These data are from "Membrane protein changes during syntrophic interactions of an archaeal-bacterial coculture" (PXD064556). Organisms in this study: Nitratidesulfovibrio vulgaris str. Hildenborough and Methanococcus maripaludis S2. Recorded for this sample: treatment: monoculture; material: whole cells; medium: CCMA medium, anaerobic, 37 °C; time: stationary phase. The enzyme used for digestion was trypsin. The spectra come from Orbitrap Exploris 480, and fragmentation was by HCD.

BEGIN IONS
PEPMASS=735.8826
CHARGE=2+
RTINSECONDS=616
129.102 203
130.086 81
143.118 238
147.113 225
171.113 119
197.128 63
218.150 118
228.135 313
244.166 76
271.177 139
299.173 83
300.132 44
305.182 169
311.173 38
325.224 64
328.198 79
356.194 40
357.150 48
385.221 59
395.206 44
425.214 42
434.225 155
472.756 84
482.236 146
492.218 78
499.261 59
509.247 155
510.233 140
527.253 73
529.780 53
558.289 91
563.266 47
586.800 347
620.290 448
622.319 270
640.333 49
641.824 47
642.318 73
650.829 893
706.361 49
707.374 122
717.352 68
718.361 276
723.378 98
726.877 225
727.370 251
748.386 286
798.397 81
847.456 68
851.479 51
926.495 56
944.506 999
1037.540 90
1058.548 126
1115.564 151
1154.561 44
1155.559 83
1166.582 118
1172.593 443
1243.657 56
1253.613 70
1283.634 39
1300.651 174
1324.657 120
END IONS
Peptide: GLGAGGNPVKGEESAK
Est. probability: 0.99
Next best: none close
Error: +2.2 ppm
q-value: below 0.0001
Neutral mass: 1469.751 Da
Order not shown by the fragments: none
What each peak is: 129.10 y1-18, 130.09 y1-17, 143.12 a2, 147.11 y1, 171.11 b2, 197.13 int. PV, 218.15 y2, 228.14 b3, 271.18 a4, 299.17 b4, 300.13 int. AGGN, 305.18 y3, 311.17 int. NPV, 325.22 int. PVK, 328.20 a5, 356.19 b5, 395.21 b6-18, 434.23 y4, 472.76 y9^2+, 499.26 a7, 509.25 b7-18, 510.23 b7-17, 527.25 b7, 529.78 y10^2+, 558.29 y11^2+, 563.27 y5, 586.80 y12^2+, 620.29 y6, 622.32 y13^2+, 640.33 int. PVKGEE, 641.82 y14-18^2+, 642.32 y14-17^2+, 650.83 y14^2+, 707.37 y15^2+, 723.38 b9, 726.88 precursor-18^2+, 727.37 precursor-17^2+, 748.39 y7, 847.46 y8, 851.48 b10, 926.50 y9-18, 944.51 y9, 1037.54 b12, 1058.55 y10, 1115.56 y11, 1155.56 y12-17, 1166.58 b13, 1172.59 y12, 1253.61 b14, 1283.63 y14-17, 1300.65 y14, 1324.66 b15